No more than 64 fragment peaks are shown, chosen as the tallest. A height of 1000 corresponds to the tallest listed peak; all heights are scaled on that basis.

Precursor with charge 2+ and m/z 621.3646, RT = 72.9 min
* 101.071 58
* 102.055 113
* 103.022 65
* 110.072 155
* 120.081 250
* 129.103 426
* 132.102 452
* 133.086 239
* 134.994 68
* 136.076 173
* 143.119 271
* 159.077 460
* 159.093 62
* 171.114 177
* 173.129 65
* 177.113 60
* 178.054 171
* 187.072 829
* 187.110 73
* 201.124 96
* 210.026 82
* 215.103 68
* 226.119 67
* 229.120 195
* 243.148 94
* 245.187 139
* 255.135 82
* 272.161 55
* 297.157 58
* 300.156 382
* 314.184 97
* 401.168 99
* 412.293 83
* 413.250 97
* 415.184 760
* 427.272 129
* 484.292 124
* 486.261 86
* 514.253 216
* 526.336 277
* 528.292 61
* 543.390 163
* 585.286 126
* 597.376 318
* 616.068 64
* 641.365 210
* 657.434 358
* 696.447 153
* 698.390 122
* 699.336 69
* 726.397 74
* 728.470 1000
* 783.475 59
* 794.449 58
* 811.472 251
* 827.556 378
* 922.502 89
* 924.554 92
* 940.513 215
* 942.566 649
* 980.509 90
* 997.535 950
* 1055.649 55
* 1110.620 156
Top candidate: DALDVANKIGII - 99%
Modified residues: none
Cleavages seen: 9 of 11
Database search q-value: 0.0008
Protein match: Large ribosomal subunit protein uL23 (RPL23A, P62750)
Species: Homo sapiens
Specificity: one end was not made by the enzyme
What each peak is: y1 = 132.102, int VA-CO = 143.119, a2 = 159.077, int VA = 171.114, b2 = 187.072, int DV-CO = 187.110, int LD-CO = 201.124, int DV = 215.103, int LD = 229.120, int NK = 243.148, y2 = 245.187, a3 = 272.161, b3 = 300.156, int ANK = 314.184, int KIGI = 412.293, int VANK = 413.250, b4 = 415.184, a5 = 486.261, b5 = 514.253, y5 = 543.390, b6 = 585.286, y6 = 657.434, b7 = 699.336, y7 = 728.470, b9-H2O = 922.502, y9-H2O = 924.554, b9 = 940.513, y9 = 942.566, b10-NH3 = 980.509, b10 = 997.535, y10 = 1055.649, b11 = 1110.620

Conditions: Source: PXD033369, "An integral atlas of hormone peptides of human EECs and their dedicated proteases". The material is from Homo sapiens. Sample details: genotype: PCSK1 knockout. Digest: trypsin. Instrument | Orbitrap Exploris 480.